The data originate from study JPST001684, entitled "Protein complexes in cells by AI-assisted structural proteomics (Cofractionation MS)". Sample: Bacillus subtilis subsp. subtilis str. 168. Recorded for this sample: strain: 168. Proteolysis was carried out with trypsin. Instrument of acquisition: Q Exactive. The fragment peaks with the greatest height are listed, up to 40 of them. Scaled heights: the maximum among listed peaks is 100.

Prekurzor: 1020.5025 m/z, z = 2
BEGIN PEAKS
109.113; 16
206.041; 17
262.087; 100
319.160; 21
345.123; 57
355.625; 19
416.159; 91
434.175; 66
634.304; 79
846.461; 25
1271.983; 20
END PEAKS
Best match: NM[Oxidation]TAIGQYEGIIVSLDDGK, fairly confident
Modifications: oxidation on M2; Calculated mass: 2038.9881 Da; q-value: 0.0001; Order taken from the database: N1-M2, T3-A4, I5-I11, I12-V13, S14-D16, D17-K19
Identified fragments: 262.087 b2; 319.160 y3; 345.123 b3-H2O; 416.159 b4-H2O; 434.175 b4; 634.304 y6; 846.461 y8